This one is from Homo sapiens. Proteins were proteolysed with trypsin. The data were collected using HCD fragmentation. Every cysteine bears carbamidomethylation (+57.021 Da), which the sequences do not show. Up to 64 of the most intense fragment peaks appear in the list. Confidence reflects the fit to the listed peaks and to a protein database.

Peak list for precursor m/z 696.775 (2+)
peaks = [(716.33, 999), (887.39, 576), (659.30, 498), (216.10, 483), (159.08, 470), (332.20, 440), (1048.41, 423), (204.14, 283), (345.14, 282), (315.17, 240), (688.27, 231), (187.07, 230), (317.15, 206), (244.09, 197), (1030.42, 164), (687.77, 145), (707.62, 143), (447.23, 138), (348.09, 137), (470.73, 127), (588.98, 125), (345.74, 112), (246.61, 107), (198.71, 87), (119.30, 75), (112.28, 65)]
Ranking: {"TGGECGN(deam)GPDDQGK": "99%"}
Molecular formula: C52H81N17O26S
Backbone bonds with an ion: 8 of 13
Source protein: X antigen family member 3 (XAGE3, Q8WTP9)
Residues: 78-91
Organism: Homo sapiens
Neutral mass: 1391.535 Da
Order taken from the database: T1-G2, C5-N7, P9-D10, G13-K14
Identified fragments:
y7 716.33
y6 659.30
b3 216.10
b2 159.08
y3 332.20
y10 1048.41
y2 204.14
b4 345.14
y3-NH3 315.17
p-H2O++ isotope 688.27
internal GE 187.07
a4 317.15
internal DQ 244.09
p-H2O++ 687.77
y4 447.23